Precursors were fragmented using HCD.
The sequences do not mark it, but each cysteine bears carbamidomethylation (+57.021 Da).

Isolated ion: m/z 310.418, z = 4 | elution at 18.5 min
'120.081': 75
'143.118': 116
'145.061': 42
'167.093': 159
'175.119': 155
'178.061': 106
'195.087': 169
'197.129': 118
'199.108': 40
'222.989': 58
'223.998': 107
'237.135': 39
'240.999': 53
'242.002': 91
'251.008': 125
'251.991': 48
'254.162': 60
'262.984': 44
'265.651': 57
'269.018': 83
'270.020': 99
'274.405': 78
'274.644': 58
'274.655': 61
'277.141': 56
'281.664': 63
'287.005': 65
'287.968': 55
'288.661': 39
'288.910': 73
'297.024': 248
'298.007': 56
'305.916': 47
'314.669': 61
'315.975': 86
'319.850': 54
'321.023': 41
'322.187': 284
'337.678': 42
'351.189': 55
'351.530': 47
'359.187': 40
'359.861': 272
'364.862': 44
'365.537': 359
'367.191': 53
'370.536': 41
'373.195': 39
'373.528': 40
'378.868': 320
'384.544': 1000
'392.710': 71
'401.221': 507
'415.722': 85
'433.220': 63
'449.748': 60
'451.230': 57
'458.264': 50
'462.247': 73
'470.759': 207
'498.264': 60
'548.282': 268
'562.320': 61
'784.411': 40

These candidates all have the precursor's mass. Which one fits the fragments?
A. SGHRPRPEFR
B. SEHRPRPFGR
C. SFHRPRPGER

Candidate A. The b and y ion matches total 10 for A, 2 for B and 2 for C.

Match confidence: 99%
Peak annotations:
imm(F): 120.081
b2: 145.061
internal GH-CO: 167.093
y1: 175.119
internal GH: 195.087
internal RP: 254.162
y8 4+: 274.405
y4 2+: 274.644
y8 4+ isotope: 274.655
y9 4+: 288.661
p-H2O 4+: 305.916
y7 3+: 319.850
y2: 322.187
b6-NH3 2+: 337.678
internal GHR: 351.189
y8 3+: 365.537
y9 3+: 384.544
y6-NH3 2+: 392.710
y6 2+: 401.221
y3-H2O: 433.220
y3: 451.230
y7-NH3 2+: 470.759
y4: 548.282
y6-NH3: 784.411